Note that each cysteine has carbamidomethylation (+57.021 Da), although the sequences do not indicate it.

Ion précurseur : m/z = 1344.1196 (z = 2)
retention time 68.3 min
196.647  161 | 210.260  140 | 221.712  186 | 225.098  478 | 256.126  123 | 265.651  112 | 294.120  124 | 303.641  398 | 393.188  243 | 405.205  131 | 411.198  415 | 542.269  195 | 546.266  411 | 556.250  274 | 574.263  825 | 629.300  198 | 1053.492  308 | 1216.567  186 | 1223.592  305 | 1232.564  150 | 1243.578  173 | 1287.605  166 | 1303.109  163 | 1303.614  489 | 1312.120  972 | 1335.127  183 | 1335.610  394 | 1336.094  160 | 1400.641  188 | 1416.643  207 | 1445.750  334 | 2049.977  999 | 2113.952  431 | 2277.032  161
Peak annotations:
* 225.098 = b2
* 294.120 = b3-H2O
* 393.188 = b4-H2O
* 405.205 = y3
* 411.198 = b4
* 542.269 = y4
* 546.266 = a5
* 556.250 = b5-H2O
* 574.263 = b5
* 629.300 = y5
* 1216.567 = y10
* 1287.605 = y11
* 1312.120 = parent-CH4SO^2+
* 1335.127 = parent-H2O^2+
* 1335.610 = parent-NH3^2+
* 1400.641 = b12
* 1416.643 = y12
* 2049.977 = y18-CH4SO
* 2113.952 = y18
* 2277.032 = y19
Sequence: HSSVYPTQEELEAVQNM(+15.99)VSHTER
How sure: highly likely
Next best: none in contention
Modified residues: oxidation on M17; Elemental formula: C112H175N33O42S; Precursor error: -1.7 ppm; Explained intensity: 69%; Backbone bonds with an ion: 9 of 22; From protein: Interleukin enhancer-binding factor 3 (ILF3, Q12906); Position in protein: 18-40; Order not fixed by the main ion series: H1-S2, S3-V4, P6-L11, V14-V18, T21-R23

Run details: Species listed for the study: Caenorhabditis elegans and Homo sapiens. Enzymatic digestion was performed using trypsin. Instrument: Q Exactive HF, HCD.